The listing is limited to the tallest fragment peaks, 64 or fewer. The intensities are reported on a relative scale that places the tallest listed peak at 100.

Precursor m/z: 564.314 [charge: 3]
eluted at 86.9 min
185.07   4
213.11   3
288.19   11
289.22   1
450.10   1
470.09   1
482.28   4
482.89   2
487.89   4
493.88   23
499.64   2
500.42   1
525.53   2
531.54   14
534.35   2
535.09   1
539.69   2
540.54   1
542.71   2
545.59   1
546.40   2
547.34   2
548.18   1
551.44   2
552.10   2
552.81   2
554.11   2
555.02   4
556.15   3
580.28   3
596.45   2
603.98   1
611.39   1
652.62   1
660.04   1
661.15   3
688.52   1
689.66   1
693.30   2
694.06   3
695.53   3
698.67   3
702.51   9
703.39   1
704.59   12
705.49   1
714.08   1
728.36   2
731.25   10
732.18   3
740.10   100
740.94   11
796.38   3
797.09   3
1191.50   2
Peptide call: VIASNKDRNIYELR
Probability correct: 99%
Other candidates: none close
Matched intensity: 72% | From protein: 60S ribosomal protein L22B (KIW84_030554, A0A9D4XTF6) | Neutral mass: 1689.920 Da
Explained peaks: 288.19 y2 | 580.28 y4 | 482.28 y7^2 | 539.69 y8^2 | 661.15 y10^2 | 704.59 y11^2 | 740.10 y12^2 | 493.88 y12^3 | 796.38 y13^2 | 213.11 b2 | 702.51 b12^2 | 695.53 y11-H2O^2 | 596.45 b6-NH3 | 185.07 a2 | 531.54 y13^3 or y8-NH3^2 | 731.25 y12-H2O^2 or y12-NH3^2

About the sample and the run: The sample was sourced from Lathyrus oleraceus. Experimental condition: strain: k-8274 (cv. Vendevil, highly responsive); material: root; treatment: Rhizobium leguminosarum bv. viciae RCAM 1026 + arbuscular mycorrhizal fungi; time: 4 weeks growth; medium: non-sterile soil. Proteolysis: trypsin. Which instrument and fragmentation? LTQ Orbitrap and CID. Fragments were measured at unit resolution, so match them within 0.5 m/z.